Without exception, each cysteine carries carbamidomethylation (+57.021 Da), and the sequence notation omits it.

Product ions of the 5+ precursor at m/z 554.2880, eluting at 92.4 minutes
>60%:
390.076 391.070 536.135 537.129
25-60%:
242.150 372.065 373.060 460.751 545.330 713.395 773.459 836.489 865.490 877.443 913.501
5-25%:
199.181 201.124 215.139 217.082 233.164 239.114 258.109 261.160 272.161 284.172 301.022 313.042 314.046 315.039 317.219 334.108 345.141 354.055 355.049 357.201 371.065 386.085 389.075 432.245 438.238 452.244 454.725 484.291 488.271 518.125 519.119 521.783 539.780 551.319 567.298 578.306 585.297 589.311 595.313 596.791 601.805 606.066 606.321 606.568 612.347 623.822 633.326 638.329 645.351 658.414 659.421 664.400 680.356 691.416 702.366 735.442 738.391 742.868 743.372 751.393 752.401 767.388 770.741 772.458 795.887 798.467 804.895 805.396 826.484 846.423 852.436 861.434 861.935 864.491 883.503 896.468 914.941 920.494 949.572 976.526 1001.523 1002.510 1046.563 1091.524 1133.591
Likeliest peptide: LSEQPPHYLHYLGVSYGLTQSLHK
How sure: 0.99
Competing matches: nothing close
Chemical formula: C128H191N33O36
Mass error: -3.4 ppm
Explained intensity: 17%
Bonds covered: 13 of 23
Species: Saccharomyces cerevisiae
Precursor neutral mass: 2766.404 Da
Identified fragments: b2 (201.124), y2 (284.172), y6++ (357.201), y4 (484.291), y10++ (567.298), y5-NH3 (595.313), b10++ (601.805), y5 (612.347), y12++ (645.351), y6 (713.395), y19+++ (738.391), y20+++ (770.741), y7 (826.484), b15-H2O++ (852.436), b15++ (861.434), b15++ isotope (861.935), y8-H2O (865.490), y8 (883.503), y9 (1046.563), y10 (1133.591)
Apparently also in the isolation window: DAM(+15.99)NLLDGIK (2+, m/z 553.28): y3 (317.219), b3 (334.108), y4 (432.245), y5 (545.330), y6 (658.414), y7 (772.458)

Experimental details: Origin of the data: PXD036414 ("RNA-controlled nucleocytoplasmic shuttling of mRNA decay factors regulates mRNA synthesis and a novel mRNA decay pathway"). The sample originates from Saccharomyces cerevisiae. Protease for the digest: trypsin. Fragment spectra were generated by HCD and measured on Q Exactive.